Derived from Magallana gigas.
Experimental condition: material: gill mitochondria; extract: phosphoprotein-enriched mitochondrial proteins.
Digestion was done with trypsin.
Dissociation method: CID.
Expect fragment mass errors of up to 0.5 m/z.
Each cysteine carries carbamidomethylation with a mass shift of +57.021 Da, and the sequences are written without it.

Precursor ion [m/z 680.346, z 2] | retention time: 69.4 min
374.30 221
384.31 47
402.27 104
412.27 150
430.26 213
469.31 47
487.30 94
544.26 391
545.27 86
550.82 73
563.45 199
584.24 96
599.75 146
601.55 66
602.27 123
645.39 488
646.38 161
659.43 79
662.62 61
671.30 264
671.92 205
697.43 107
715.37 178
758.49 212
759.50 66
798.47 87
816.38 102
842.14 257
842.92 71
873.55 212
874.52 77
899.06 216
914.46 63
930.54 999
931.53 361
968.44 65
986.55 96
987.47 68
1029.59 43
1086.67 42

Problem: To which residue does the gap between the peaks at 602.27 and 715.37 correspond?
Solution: The two peaks differ by 113.10; this matches leucine or isoleucine (L/I), residue mass 113.08.

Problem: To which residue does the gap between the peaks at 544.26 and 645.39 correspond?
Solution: A gap of 101.13 fits threonine (T), residue mass 101.05.

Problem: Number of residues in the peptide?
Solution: Length: 14 residues.

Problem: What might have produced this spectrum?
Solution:
  TGDGVGDITGIQAR (prob. 0.99)

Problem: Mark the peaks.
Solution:
  374.30 y3+
  402.27 a5+
  412.27 b5-H2O+
  430.26 b5+
  487.30 b6+ or y4+
  544.26 y5+
  545.27 y5+ 13C
  584.24 b7-H2O+
  601.55 y12++
  602.27 b7+
  645.39 y6+
  646.38 y6+ 13C
  671.30 parent-H2O++
  697.43 b8-H2O+
  715.37 b8+
  758.49 y7+
  759.50 y7+ 13C
  798.47 b9-H2O+
  816.38 b9+
  873.55 y8+
  874.52 y8+ 13C
  930.54 y9+
  931.53 y9+ 13C
  968.44 b11-H2O+
  986.55 b11+
  987.47 b11+ 13C
  1029.59 y10+
  1086.67 y11+

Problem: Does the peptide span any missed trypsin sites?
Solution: No.

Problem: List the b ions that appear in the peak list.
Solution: b5, b7, b8, b9 and b11.